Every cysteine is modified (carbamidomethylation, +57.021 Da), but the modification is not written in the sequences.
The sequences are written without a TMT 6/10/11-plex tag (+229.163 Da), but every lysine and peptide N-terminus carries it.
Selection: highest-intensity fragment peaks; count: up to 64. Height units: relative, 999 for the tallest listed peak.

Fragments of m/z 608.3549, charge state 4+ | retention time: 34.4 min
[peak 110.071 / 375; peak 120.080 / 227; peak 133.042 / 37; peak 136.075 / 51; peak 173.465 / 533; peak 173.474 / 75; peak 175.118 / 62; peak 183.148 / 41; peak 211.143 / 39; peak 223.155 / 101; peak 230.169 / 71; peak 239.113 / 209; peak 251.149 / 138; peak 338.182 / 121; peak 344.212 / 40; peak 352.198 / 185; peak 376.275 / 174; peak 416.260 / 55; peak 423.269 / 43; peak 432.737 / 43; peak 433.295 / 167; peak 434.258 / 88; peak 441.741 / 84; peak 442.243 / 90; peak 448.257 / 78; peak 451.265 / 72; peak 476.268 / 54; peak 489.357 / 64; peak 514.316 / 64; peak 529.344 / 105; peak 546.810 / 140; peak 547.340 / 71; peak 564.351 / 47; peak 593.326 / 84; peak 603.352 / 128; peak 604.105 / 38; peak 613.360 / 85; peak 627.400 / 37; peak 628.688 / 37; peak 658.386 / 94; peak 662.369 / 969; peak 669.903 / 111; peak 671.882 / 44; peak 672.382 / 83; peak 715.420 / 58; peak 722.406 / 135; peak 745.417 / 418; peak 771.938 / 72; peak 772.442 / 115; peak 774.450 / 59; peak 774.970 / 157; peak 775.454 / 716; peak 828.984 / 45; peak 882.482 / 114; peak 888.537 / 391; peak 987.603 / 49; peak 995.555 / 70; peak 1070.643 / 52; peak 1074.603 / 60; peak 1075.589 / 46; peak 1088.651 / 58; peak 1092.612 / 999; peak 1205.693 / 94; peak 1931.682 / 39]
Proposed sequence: GFLDLLVTHLPLHSEILQR (prob. 99%)
Mods: only the fixed ones; Molecular formula: C110[13C]4H185N28[15N]O29; Calculated monoisotopic mass: 2429.3998 Da; Mass error: -3.8 ppm; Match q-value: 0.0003; Source protein: Uncharacterized protein (CTHT_0067380, G0SGS4); Protein positions: 317-335; Observed mass: 2429.390 Da; Residues the ladder does not order: G1-F2, L17-Q18
Ion assignments: 175.118 is y1, 416.260 is y3, 529.344 is y4, 658.386 is y5, 745.417 is y6, 882.482 is y7, 441.741 is y7^2, 995.555 is y8, 1092.612 is y9, 546.810 is y9^2, 1205.693 is y10, 603.352 is y10^2, 671.882 is y11^2, 448.257 is y11^3, 722.406 is y12^2, 771.938 is y13^2, 628.688 is y16^3, 434.258 is b2, 547.340 is b3, 662.369 is b4, 775.454 is b5, 888.537 is b6, 987.603 is b7, 1088.651 is b8, 613.360 is b9^2, 669.903 is b10^2, 774.970 is b12^2, 672.382 is b16^3, 432.737 is y7-H2O^2, 1074.603 is y9-H2O, 1075.589 is y9-NH3, 1070.643 is b8-H2O, 604.105 is precursor-NH3^4, 183.148 is internal LP-CO, 211.143 is internal LP, 223.155 is internal HL-CO, 239.113 is internal TH, 251.149 is internal HL, 338.182 is internal VTH, 352.198 is internal THL, 451.265 is internal LVTH, 110.071 is H immonium, 120.080 is F immonium, 230.169 is cleaved tag, 442.243 is y7^2 isotope, 772.442 is y13^2 isotope

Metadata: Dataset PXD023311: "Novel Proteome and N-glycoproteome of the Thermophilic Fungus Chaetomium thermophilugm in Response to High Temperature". Taxonomy: Thermochaetoides thermophila. Conditions of this sample: strain: CGMCC 3.17990; material: mycelium; medium: CCM medium; time: 3 days growth; temperature: 30, 50 and 55 °C mixed in one TMT set; fraction: 13. Peptides were generated by digestion with trypsin. Note that the data were acquired on Q Exactive Plus with HCD fragmentation.